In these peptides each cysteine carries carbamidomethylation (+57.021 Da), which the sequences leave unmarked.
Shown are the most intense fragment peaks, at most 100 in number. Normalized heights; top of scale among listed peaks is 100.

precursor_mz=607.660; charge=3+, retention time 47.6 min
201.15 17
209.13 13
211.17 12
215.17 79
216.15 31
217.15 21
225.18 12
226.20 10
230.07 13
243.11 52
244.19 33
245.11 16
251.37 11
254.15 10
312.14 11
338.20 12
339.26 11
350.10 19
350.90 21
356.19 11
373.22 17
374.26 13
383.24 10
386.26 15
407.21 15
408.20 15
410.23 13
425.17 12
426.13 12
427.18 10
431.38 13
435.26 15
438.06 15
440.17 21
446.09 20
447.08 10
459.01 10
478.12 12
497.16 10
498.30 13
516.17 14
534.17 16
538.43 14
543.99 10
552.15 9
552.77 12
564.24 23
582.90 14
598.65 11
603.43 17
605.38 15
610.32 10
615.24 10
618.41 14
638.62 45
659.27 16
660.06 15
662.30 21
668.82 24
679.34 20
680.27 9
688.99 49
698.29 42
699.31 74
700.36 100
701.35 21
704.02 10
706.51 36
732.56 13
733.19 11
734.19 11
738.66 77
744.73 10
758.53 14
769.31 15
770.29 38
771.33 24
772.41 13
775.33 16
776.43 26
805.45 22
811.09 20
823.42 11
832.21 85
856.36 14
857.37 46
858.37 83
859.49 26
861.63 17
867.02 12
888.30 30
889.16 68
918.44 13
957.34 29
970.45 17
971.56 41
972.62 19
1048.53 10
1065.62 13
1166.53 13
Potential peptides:
- VTDEPLTFLVTASGKDK [confident, 99%]
Theoretical neutral mass: 1819.9567 Da
Explained intensity: 10%
Backbone bonds with an ion: 10 of 16
From protein: Methylthioribulose-1-phosphate dehydratase (mtnB, O31668)
Precursor neutral mass: 1819.958 Da
Order not shown by the fragments: D3-E4, P5-L6, S13-K17
Annotation: b2+ (201.15); y5+ (534.17); y6+ (605.38); y13++ (688.99); y7+ (706.51); y8+ (805.45); y15++ (811.09); y16++ (861.63); y9+ (918.44); y10+ (1065.62); y11+ (1166.53)

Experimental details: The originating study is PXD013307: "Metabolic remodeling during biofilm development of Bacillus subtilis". Source organism: Bacillus subtilis subsp. subtilis NCIB 3610 = ATCC 6051 = DSM 10. Proteins were proteolysed with trypsin. Precursors were fragmented using HCD. MS2 resolution: low (0.5 m/z tolerance).